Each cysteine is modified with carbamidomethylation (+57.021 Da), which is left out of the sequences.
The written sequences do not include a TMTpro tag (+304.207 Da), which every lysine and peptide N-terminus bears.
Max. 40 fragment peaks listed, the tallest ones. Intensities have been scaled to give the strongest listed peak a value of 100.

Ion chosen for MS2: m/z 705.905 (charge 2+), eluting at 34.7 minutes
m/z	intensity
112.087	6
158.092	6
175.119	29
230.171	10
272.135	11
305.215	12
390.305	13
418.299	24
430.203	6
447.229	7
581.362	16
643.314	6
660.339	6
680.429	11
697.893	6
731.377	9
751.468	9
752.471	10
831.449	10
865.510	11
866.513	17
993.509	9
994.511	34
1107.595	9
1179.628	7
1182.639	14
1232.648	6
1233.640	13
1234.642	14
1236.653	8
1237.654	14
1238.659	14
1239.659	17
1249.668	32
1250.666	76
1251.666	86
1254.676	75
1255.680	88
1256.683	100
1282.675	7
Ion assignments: 175.12 = y1 +R, 447.23 = y4 +GTN, 660.34 = y6 +NV, 731.38 = y7 +A, 993.51 = y9 +YV, 418.30 = b1 +L, 581.36 = b2 +Y, 680.43 = b3 +V, 751.47 = b4 +A, 865.51 = b5 +N, 158.09 = y1-NH3, 272.14 = y2-NH3, 430.20 = y4-NH3, 643.31 = y6-NH3, 390.31 = a1, 112.09 = immonium R-NH3, 305.22 = cleaved tag
Possible peptides:
* LYVANVGTNR [99%]
Mods: only the fixed ones
Molecular formula: C56[13C]7H104N16[15N]2O18
Theoretical neutral mass: 1409.7952 Da
Intensity explained: 22%
Backbone bonds with an ion: 7 of 9
Protein: TGF-beta-activated kinase 1 and MAP3K7-binding protein 1 (TAB1, Q15750)
Location: 178-187

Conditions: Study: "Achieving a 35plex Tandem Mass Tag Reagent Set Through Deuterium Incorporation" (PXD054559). Taxonomy: Homo sapiens. Recorded for this sample: material: cells. enzyme=trypsin. Fragmentation mode: HCD.